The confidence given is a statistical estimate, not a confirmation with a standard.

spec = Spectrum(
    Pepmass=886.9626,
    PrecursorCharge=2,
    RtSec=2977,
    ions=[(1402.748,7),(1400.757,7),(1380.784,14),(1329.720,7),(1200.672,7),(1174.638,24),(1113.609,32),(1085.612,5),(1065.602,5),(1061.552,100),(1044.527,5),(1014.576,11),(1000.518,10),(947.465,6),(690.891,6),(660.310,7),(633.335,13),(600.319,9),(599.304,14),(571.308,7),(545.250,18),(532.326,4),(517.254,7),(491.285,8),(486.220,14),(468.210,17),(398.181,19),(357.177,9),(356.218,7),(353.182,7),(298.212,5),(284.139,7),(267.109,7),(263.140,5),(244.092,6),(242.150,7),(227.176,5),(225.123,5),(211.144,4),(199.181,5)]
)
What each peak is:
- y9+, 1014.576
- y11+, 1200.672
- y12+, 1329.720
- y13+, 1400.757
Plausible peptides:
- DSGLAESVSTLIWAAPR	90%
Elemental formula: C78H125N21O26
Precursor mass error: +0.1 ppm
Explained intensity: 7%
Backbone bonds with an ion: 4 of 16
Neutral mass: 1771.911 Da
Order not shown by the fragments: D1-L4, S7-V8, S9-R17

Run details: The sample under study is from Homo sapiens. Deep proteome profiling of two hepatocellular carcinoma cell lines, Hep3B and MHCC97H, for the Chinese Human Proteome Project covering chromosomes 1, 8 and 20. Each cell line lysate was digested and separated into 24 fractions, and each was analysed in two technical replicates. The method of fragmentation was HCD.